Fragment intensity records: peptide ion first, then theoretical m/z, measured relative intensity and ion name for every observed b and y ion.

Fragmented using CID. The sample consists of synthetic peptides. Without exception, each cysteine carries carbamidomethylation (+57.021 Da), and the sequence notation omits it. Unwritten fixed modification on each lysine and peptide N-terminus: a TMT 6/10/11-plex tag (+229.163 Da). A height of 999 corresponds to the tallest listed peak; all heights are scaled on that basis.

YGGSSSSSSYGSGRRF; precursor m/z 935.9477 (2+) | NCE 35
322.1874|21 <y2+>; 393.2336|41 <b1+>; 450.2550|21 <b2+>; 507.2765|21 <b3+>; 594.3085|31 <b4+>; 679.3634|10 <y6+>
681.3405|31 <b5+>; 682.8131|10 <y13++>; 739.8346|41 <y15++>; 768.3726|51 <b6+>; 775.3577|62 <b14++>; 842.4268|21 <y7+>
853.4082|999 <b15++>; 855.4046|41 <b7+>; 942.4366|21 <b8+>; 1016.4908|10 <y9+>; 1029.4686|41 <b9+>; 1190.5549|10 <y11+>
1192.5320|41 <b10+>; 1249.5535|31 <b11+>; 1336.5854|21 <b12+>; 1393.6069|21 <b13+>; 1478.6619|10 <y15+>; 1549.7080|62 <b14+>

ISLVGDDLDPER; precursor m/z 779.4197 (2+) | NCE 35
343.2543|50 <b1+>; 401.2143|919 <y3+>; 430.2863|40 <b2+>; 516.2413|20 <y4+>; 543.3704|70 <b3+>; 629.3253|180 <y5+>
642.4388|90 <b4+>; 699.4603|20 <b5+>; 744.3522|150 <y6+>; 814.4872|200 <b6+>; 916.4007|60 <y8+>; 929.5141|280 <b7+>
1015.4691|50 <y9+>; 1042.5981|30 <b8+>; 1128.5531|20 <y10+>; 1157.6251|999 <b9+>; 1215.5852|70 <y11+>; 1383.7205|30 <b11+>

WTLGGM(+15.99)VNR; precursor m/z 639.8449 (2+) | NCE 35
289.1619|36 <y2+>; 388.2303|265 <y3+>; 416.2495|614 <b1+>; 432.2238|12 <y8++>; 517.2972|325 <b2+>; 535.2657|132 <y4+>
592.2872|96 <y5+>; 630.3813|999 <b3+>; 649.3086|169 <y6+>; 687.4027|217 <b4+>; 744.4242|241 <b5+>; 762.3927|325 <y7+>
863.4404|662 <y8+>; 891.4596|205 <b6+>; 990.5280|205 <b7+>; 1104.5709|277 <b8+>

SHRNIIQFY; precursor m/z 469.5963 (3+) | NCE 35
182.0812|170 <y1+>; 329.1496|240 <y2+>; 362.7062|20 <b4++>; 419.2483|100 <b5++>; 454.2611|50 <b2+>; 457.2082|40 <y3+>
475.7903|90 <b6++>; 539.8196|769 <b7++>; 545.7933|30 <y8++>; 570.2922|10 <y4+>; 613.3538|999 <b8++>

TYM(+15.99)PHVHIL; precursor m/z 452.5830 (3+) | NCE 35
245.1860|60 <y2+>; 358.2161|40 <y6++>; 431.7338|639 <y7++>; 438.2178|60 <b5++>; 481.3133|20 <y4+>; 487.7520|80 <b6++>
494.2812|60 <b2+>; 556.2814|999 <b7++>; 612.8235|440 <b8++>; 641.3166|20 <b3+>; 715.4250|50 <y6+>; 974.4967|20 <b6+>

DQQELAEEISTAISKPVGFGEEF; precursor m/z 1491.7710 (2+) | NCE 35
473.2557|60 <b2+>; 601.3143|170 <b3+>; 628.2613|10 <y5+>; 685.2828|40 <y6+>; 730.3569|490 <b4+>; 843.4410|490 <b5+>
881.4039|470 <y8+>; 914.4781|460 <b6+>; 1043.5206|589 <b7+>; 1051.5728|599 <b15++>; 1070.5542|20 <y18++>; 1100.0991|120 <b16++>
1127.0962|60 <y19++>; 1149.6333|649 <b17++>; 1172.5632|999 <b8+>; 1178.1440|180 <b18++>; 1238.6619|370 <y9+>; 1251.6782|340 <b19++>
1255.6469|30 <y21++>; 1280.1890|130 <b20++>; 1285.6473|819 <b9+>; 1325.6938|789 <y10+>; 1344.7102|450 <b21++>; 1372.6793|280 <b10+>
1409.2316|300 <b22++>; 1438.7780|400 <y11+>; 1473.7271|70 <b11+>; 1509.8151|180 <y12+>; 1544.7642|220 <b12+>; 1610.8628|190 <y13+>
1657.8483|470 <b13+>; 1697.8948|589 <y14+>; 1744.8802|140 <b14+>; 1810.9789|230 <y15+>; 1940.0215|180 <y16+>

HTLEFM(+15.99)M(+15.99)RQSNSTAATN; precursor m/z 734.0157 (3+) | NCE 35
234.1084|56 <y2+>; 305.1456|45 <y3+>; 355.7054|11 <b4++>; 376.1827|22 <y4+>; 429.2396|11 <b5++>; 477.2303|22 <y5+>
502.7573|34 <b6++>; 564.2624|56 <y6+>; 576.2750|22 <b7++>; 581.3608|34 <b3+>; 598.7698|22 <y11++>; 654.3255|56 <b8++>
672.2875|79 <y12++>; 678.3053|146 <y7+>; 710.4034|56 <b4+>; 718.3548|135 <b9++>; 761.8708|79 <b10++>; 765.3373|34 <y8+>
810.3431|22 <y14++>; 818.8923|213 <b11++>; 857.4719|11 <b5+>; 862.4083|123 <b12++>; 893.3959|11 <y9+>; 912.9321|292 <b13++>
917.4089|22 <y16++>; 948.4507|763 <b14++>; 983.9692|999 <b15++>; 1034.4930|224 <b16++>

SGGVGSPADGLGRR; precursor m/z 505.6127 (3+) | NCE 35
175.1190|50 <y1+>; 251.1664|10 <y4++>; 279.6772|999 <y5++>; 317.2022|10 <b1+>; 372.7092|20 <y7++>; 388.2415|30 <y3+>
421.2356|90 <y8++>; 431.2452|30 <b3+>; 464.7516|30 <y9++>; 493.2623|10 <y10++>; 530.3136|40 <b4+>; 542.7965|20 <y11++>
558.3470|50 <y5+>; 587.3350|60 <b5+>; 599.8180|30 <y13++>; 670.8596|180 <b13++>; 673.3740|20 <y6+>; 674.3671|150 <b6+>
841.4639|10 <y8+>; 842.4570|10 <b8+>; 957.4839|290 <b9+>

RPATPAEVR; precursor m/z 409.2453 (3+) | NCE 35
175.1190|70 <y1+>; 274.1874|450 <y2+>; 286.1635|40 <y5++>; 328.2081|20 <b4++>; 376.7345|10 <b5++>; 386.2713|20 <b1+>
403.2299|60 <y3+>; 412.2530|30 <b6++>; 474.2671|10 <y4+>; 476.7743|999 <b7++>; 526.3085|80 <b8++>; 571.3198|60 <y5+>

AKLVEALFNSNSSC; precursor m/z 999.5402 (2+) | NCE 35
353.1125|30 <y3+>; 467.1555|40 <y4+>; 554.1875|280 <y5+>; 592.3943|390 <b7++>; 658.4652|240 <b2+>; 665.9286|300 <b8++>
668.2304|140 <y6+>; 722.9500|739 <b9++>; 766.4661|350 <b10++>; 771.5493|410 <b3+>; 815.2988|330 <y7+>; 823.4875|260 <b11++>
849.4401|280 <y13++>; 867.0035|999 <b12++>; 870.6177|549 <b4+>; 910.5195|789 <b13++>; 928.3829|90 <y8+>; 999.4200|10 <y9+>
1070.6974|370 <b6+>; 1128.4626|90 <y10+>; 1183.7815|829 <b7+>; 1227.5310|170 <y11+>; 1330.8499|789 <b8+>; 1340.6151|20 <y12+>
1444.8928|400 <b9+>; 1531.9248|100 <b10+>; 1645.9678|50 <b11+>; 1697.8730|40 <y13+>; 1732.9998|20 <b12+>

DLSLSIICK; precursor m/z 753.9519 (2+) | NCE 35
345.1971|629 <b1+>; 376.2757|400 <y1+>; 458.2812|400 <b2+>; 525.3149|20 <y7++>; 536.3064|859 <y2+>; 545.3132|589 <b3+>
581.8570|40 <y8++>; 649.3904|979 <y3+>; 658.3973|539 <b4+>; 745.4293|609 <b5+>; 762.4745|260 <y4+>; 849.5065|999 <y5+>
858.5134|420 <b6+>; 962.5906|400 <y6+>; 971.5975|460 <b7+>; 1049.6227|609 <y7+>; 1131.6282|170 <b8+>; 1162.7067|390 <y8+>

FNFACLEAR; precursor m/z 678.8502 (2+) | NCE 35
246.1561|519 <y2+>; 375.1987|20 <y3+>; 377.2386|150 <b1+>; 488.2827|40 <y4+>; 491.2816|170 <b2+>; 638.3500|170 <b3+>
648.3134|80 <y5+>; 709.3871|260 <b4+>; 719.3505|130 <y6+>; 866.4189|140 <y7+>; 869.4177|320 <b5+>; 980.4619|320 <y8+>
982.5018|230 <b6+>; 1111.5444|999 <b7+>; 1182.5815|170 <b8+>

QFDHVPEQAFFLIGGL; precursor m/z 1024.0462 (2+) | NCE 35
358.2288|10 <b1+>; 605.8063|40 <b8++>; 619.3813|20 <y6+>; 620.3242|90 <b3+>; 641.3249|140 <b9++>; 714.8591|320 <b10++>
757.3831|110 <b4+>; 766.4498|20 <y7+>; 788.3933|869 <b11++>; 837.4869|20 <y8+>; 845.4354|999 <y15++>; 856.4515|430 <b5+>
901.4774|370 <b13++>; 929.9881|170 <b14++>; 958.4988|180 <b15++>; 965.5455|10 <y9+>; 1082.5469|30 <b7+>; 1191.6409|120 <y11+>
1210.6053|40 <b8+>; 1281.6425|50 <b9+>; 1290.7092|10 <y12+>; 1427.7682|20 <y13+>; 1428.7109|60 <b10+>; 1575.7793|30 <b11+>
1688.8634|10 <b12+>; 1689.8635|10 <y15+>

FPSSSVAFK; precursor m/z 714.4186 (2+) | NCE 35
376.2757|150 <y1+>; 377.2386|380 <b1+>; 474.2914|10 <b2+>; 523.3442|140 <y2+>; 526.3029|30 <y8++>; 561.3234|20 <b3+>
594.3813|200 <y3+>; 648.3555|40 <b4+>; 693.4497|80 <y4+>; 735.3875|50 <b5+>; 780.4817|70 <y5+>; 834.4559|80 <b6+>
867.5137|60 <y6+>; 905.4930|90 <b7+>; 954.5458|50 <y7+>; 1051.5985|999 <y8+>; 1052.5614|509 <b8+>